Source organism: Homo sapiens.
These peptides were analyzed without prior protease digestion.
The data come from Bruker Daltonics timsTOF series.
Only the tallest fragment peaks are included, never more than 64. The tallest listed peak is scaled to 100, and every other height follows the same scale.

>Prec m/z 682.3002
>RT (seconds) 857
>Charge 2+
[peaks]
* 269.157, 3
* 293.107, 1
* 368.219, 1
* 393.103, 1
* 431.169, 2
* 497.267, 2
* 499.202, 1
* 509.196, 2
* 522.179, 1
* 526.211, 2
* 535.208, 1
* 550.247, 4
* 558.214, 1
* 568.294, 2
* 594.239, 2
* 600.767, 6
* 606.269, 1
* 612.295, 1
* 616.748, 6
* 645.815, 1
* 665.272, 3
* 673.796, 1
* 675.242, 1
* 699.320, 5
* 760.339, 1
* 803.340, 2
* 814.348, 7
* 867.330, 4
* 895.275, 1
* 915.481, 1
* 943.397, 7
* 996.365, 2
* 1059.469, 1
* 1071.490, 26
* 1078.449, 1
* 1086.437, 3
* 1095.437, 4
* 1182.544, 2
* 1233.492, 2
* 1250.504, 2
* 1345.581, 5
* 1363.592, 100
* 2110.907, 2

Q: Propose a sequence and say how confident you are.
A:
#1 YEKEDSDEVHL	almost certain

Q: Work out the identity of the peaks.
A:
p 1363.592
y9 1071.490
y8 943.397
y7 814.348
y10++ 600.767
b10++ 616.748
y6 699.320
b7 867.330
b9 1095.437
b4 550.247
b5 665.272
y2 269.157
y10-H2O 1182.544
y4 497.267
internal SDEV 431.169
b8 996.365
b2 293.107
y5 612.295
p-NH3++ 673.796
y3 368.219

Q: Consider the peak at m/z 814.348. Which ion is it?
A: Assignment for m/z 814.348: y7, i.e. the last 7 residues (DSDEVHL), charge 1+.

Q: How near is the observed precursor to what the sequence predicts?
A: The expected m/z is 682.3042, making the error -5.9 ppm.

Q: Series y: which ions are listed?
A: y2, y3, y4, y5, y6, y7, y8, y9 and y10.